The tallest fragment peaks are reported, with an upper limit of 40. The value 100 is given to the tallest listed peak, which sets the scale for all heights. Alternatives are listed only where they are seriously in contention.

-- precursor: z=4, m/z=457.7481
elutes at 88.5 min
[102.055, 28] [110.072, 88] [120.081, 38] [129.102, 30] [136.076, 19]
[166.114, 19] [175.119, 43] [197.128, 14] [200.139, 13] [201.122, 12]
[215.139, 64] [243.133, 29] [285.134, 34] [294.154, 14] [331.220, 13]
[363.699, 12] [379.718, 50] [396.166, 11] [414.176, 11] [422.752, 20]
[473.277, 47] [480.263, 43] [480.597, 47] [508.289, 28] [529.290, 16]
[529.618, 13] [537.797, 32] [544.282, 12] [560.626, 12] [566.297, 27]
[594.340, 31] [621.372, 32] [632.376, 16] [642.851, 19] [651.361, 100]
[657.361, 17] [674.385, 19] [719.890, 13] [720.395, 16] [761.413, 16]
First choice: LEFHNIETGIITERR - 0.99
PTMs: none
Chemical formula: C80H130N24O25
Calculated mass: 1826.9639 Da
Mass error: -0.3 ppm
Explained intensity: 71%
Backbone bonds with an ion: 9 of 14
Protein's organism: Mus musculus
Ions assigned: 175.119 y1 | 331.220 y2 | 166.114 y2++ | 422.752 y7++ | 473.277 y8++ | 537.797 y9++ | 594.340 y10++ | 651.361 y11++ | 719.890 y12++ | 480.263 y12+++ | 529.290 y13+++ | 243.133 b2 | 544.282 y4-NH3 | 657.361 y5-NH3 | 642.851 y11-NH3++ | 215.139 a2 | 285.134 FH internal | 396.166 EFH-H2O internal | 414.176 EFH internal | 102.055 imm E | 110.072 imm H | 120.081 imm F | 480.597 y12+++ iso1 | 720.395 y12++ iso1

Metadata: Organism: Mus musculus. The protease used was trypsin.